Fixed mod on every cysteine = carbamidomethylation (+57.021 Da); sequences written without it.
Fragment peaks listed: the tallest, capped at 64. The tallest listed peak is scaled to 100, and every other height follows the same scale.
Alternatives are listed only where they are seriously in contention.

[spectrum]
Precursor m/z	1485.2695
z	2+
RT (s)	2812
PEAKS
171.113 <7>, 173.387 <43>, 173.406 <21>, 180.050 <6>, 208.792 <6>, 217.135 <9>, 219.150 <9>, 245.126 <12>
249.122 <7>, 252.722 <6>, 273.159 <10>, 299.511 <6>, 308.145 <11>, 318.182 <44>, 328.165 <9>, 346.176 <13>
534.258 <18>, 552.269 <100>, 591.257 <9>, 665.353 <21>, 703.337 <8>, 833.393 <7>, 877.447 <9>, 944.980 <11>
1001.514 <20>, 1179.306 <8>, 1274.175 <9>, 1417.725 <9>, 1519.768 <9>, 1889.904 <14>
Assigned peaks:
ion	m/z
y3	308.145
y5	552.269
y6	665.353
b2	171.113
b3	318.182
y5-H2O	534.258
int FT	249.122
int PFT-H2O	328.165
int PFT	346.176
Top candidate: AVFVPNASYSGPVKPSLSQFVELPFTST
Est. probability: 60%
Precursor neutral mass: 2968.524 Da

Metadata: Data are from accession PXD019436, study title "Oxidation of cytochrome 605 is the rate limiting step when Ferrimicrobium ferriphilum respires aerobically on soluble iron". The sample was taken from Ferrimicrobium acidiphilum DSM 19497. Sample conditions: run type: fraction series; strain: DSM 19497; material: cells; fraction: basic reverse phase fraction 05. Proteins were subjected to digestion with trypsin. Note that the data were acquired on Orbitrap Fusion with HCD fragmentation.